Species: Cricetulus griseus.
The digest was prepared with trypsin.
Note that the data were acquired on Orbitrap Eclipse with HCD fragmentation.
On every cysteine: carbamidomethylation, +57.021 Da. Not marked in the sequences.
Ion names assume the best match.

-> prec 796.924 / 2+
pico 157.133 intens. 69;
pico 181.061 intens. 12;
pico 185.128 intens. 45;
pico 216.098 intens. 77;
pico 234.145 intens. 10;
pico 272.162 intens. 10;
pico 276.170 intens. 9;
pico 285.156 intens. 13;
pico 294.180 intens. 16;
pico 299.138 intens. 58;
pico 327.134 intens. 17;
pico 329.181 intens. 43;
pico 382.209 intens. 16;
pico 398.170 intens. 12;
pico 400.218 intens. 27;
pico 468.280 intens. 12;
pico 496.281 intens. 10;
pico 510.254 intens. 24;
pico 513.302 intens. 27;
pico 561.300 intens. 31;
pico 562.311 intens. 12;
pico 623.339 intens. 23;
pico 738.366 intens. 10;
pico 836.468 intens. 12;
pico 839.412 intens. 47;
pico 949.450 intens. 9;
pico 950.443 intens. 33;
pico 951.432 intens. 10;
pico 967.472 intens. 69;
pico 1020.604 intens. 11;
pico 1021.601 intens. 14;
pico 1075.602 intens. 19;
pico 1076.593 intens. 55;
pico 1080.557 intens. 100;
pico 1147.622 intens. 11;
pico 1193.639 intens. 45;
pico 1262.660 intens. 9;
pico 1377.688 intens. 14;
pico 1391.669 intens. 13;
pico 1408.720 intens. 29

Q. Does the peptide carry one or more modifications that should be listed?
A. No, nothing to report.

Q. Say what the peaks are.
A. y2 +FK at 294.180; y4 +SE at 510.254; y5 +L at 623.339; y6 +D at 738.366; y7 +T at 839.412; y8 +Q at 967.472; y9 +L at 1080.557; y10 +L at 1193.639; y12 +SQ at 1408.720; b2 +AI at 185.128; b3 +S at 272.162; b4 +Q at 400.218; b5 +L at 513.302; y2-H2O at 276.170; y8-NH3 at 950.443; b4-H2O at 382.209; a2 at 157.133; int. SQ at 216.098; int. ISQ at 329.181

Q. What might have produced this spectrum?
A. AISQLLQTDLSEFK, very high, 99%

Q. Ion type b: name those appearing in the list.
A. b2, b3, b4 and b5.

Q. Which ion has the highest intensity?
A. Ion: y9. m/z: 1080.557. Corresponds to the last 9 residues (LQTDLSEFK), charge 1+.

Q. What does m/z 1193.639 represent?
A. m/z 1193.639: y10, the last 10 residues (LLQTDLSEFK), charge 1+.